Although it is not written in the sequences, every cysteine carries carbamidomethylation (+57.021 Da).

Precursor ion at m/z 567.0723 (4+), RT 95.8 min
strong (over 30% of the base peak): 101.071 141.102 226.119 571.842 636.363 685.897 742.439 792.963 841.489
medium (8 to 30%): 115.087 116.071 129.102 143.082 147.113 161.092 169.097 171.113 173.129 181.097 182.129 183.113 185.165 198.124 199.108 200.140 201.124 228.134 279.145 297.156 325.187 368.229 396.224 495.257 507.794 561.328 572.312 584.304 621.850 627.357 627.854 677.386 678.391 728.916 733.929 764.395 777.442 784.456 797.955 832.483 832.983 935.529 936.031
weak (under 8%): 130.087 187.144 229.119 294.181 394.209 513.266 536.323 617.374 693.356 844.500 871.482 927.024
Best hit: APQVSTPTLVEAARNLGRVGTK 99%
PTMs: none
Molecular formula: C97H169N31O31
Calculated monoisotopic mass: 2264.2601 Da
Bonds covered: 13 of 21
Source protein: Albumin (Alb, P07724)
Residues: 439-460
Order not fixed by the main ion series: A1-P2, S5-T6, A13-R14, N15-L16, G17-T21
Assignments: y13^2 at 685.897, y12^2 at 636.363, y14^2 at 742.439, y16^2 at 841.489, int PQ at 226.119, y15^2 at 792.963, Imm-Q at 101.071, y11^2 at 571.842, a2 at 141.102, int PQV at 325.187, y18^2 13C at 936.031, b2 at 169.097, y18^2 at 935.529, int LG at 171.113, int QV-CO at 200.140, b4 at 396.224, int TP at 199.108, b3 at 297.156, y16-NH3^2 at 832.983, y12-NH3^2 at 627.854, int TP-H2O at 181.097, int AA-CO at 115.087, y13-NH3^2 at 677.386, y16^3 at 561.328, y12-H2O^2 at 627.357, int AA at 143.082, b6 at 584.304, y2-NH3^2 at 116.071, y1-H2O at 129.102, a4 at 368.229, b8-H2O at 764.395, y16-H2O^2 at 832.483, int VE-CO at 201.124, y14-NH3^2 at 733.929, int PQ-CO at 198.124, y15-NH3^2 at 784.456, y1 at 147.113, b3-H2O at 279.145, int QV at 228.134, y1-NH3 at 130.087, int PQVST at 513.266, y18-NH3^2 at 927.024, int VE at 229.119, y6 at 617.374, y8 at 844.500, y10^2 at 536.323

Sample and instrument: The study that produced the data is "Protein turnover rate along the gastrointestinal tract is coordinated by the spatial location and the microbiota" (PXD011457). Sample species: Mus musculus. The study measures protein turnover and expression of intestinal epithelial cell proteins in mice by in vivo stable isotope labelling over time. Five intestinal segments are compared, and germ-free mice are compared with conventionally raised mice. Proteolytic enzyme: trypsin. Precursor fragmentation: HCD.